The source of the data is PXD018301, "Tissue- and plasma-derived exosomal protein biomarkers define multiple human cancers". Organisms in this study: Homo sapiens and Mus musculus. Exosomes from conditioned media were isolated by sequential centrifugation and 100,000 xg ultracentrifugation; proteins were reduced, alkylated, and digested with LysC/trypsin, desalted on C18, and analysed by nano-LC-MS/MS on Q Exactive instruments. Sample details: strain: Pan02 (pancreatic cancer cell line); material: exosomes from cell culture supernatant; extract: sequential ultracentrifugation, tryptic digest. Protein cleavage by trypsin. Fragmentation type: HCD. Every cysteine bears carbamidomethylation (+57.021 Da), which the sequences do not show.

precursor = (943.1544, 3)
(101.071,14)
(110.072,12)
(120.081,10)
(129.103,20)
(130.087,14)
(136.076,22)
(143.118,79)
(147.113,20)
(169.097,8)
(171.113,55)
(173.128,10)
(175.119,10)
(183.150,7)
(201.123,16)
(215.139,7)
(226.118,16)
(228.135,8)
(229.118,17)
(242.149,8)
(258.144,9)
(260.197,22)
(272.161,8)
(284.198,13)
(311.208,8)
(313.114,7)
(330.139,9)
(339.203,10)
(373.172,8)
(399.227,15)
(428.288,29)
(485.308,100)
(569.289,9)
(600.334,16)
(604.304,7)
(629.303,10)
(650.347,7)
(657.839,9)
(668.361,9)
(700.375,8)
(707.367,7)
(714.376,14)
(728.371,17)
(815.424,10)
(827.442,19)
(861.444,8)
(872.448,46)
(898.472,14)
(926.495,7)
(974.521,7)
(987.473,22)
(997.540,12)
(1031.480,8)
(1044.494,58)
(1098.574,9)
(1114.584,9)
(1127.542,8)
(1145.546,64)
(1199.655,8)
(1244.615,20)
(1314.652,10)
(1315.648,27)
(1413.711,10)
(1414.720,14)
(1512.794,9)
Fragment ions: 101.07: imm. Q | 129.10: y1-H2O | 130.09: y1-NH3 | 143.12: a2 | 147.11: y1 | 169.10: int PA | 171.11: b2 | 173.13: int TV-CO | 201.12: int TV | 226.12: int GPA | 228.14: int QV | 229.12: int ID | 258.14: int VTG | 260.20: y2 | 272.16: int AVT | 284.20: b3 | 339.20: int GPAL | 373.17: int VTGD | 399.23: b4 | 428.29: y4 | 485.31: y5 | 569.29: b6-H2O | 600.33: y6 | 657.84: b12^2+ | 668.36: b7-H2O | 707.37: b13^2+ | 714.38: y7 | 815.42: y8 | 872.45: y9 | 987.47: y10 | 1044.49: y11 | 1127.54: y12-H2O | 1145.55: y12 | 1244.62: y13 | 1314.65: b12 | 1315.65: y14 | 1414.72: y15 | 1512.79: b14
Match: GIIDSTVSEQRQVVAVTGDGTNDGPALK
Assignment confidence: 99%
Alternative assignments: none found
PTMs: none
Theoretical neutral mass: 2826.4359 Da
Share of listed intensity explained: 76%
Backbone bonds with an ion: 18 of 27
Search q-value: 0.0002
Protein: Plasma membrane calcium-transporting ATPase 1 (Atp2b1, G5E829)
Organism: Mus musculus